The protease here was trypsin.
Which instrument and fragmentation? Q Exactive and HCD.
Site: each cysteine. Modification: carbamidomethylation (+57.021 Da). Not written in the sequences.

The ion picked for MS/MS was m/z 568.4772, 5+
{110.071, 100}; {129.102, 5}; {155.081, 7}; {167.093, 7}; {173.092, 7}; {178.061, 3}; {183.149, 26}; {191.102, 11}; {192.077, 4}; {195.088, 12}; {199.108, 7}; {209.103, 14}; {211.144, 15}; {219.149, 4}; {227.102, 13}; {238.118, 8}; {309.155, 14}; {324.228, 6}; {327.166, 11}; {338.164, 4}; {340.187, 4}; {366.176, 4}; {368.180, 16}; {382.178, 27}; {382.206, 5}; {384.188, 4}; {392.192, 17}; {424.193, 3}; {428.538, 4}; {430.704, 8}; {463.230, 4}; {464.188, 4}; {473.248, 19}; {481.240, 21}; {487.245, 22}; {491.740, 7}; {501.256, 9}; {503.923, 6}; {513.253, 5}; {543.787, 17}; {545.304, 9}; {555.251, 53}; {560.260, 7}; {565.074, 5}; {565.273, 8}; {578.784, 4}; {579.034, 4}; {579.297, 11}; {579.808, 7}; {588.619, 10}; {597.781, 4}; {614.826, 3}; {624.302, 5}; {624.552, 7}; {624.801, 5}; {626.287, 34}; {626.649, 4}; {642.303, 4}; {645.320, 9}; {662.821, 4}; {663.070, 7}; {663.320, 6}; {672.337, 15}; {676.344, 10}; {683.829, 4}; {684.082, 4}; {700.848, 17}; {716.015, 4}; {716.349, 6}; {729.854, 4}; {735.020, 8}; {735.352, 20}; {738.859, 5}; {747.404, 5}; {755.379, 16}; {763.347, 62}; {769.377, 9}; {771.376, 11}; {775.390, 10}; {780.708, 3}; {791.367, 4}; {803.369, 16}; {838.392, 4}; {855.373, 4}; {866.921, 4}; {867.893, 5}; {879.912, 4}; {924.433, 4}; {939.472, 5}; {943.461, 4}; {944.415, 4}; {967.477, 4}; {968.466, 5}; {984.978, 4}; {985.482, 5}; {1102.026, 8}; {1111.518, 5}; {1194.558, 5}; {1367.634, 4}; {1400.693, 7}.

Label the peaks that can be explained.
immonium H (110.071), internal-GP (155.081), internal-GH-CO (167.093), y2-H2O+ (173.092), internal-PI-CO (183.149), y2+ (191.102), internal-GH (195.088), internal-PE-CO (199.108), internal-AH (209.103), internal-PI (211.144), internal-PE (227.102), internal-PGPG (309.155), internal-PIL (324.228), y4-H2O+ (327.166), y8-H2O++ (338.164), internal-PEL (340.187), b7++ (382.178), y5-H2O+ (384.188), b8++ (430.704), y6-H2O+ (481.240), b9++ (487.245), b15+++ (513.253), b10++ (543.787), b5+ (555.251), p-NH3^5 (565.074), p-NH3^5 isotope (565.273), b17+++ (588.619), b12++ (614.826), b6+ (626.287), y14-H2O++ (642.303), b19+++ (645.320), b13++ (672.337), b14++ (700.848), b21+++ (716.015), b21+++ isotope (716.349), b22+++ (735.020), a7+ (735.352), b7+ (763.347), b15++ (769.377), b23+++ (780.708), y19-H2O++ (867.893), y20-H2O++ (924.433), y11-H2O+ (944.415), b19++ (967.477), b22++ (1102.026), b14+ (1400.693)

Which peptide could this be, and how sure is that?
REGPDAHPILAADGHPELGPDGHPGPGTA (99%)

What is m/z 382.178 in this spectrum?
m/z 382.178 = b7++; the first 7 residues (REGPDAH), charge 2+.

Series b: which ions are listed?
b5, b6, b7, b8, b9, b10, b12, b13, b14, b15, b17, b19, b21, b22 and b23.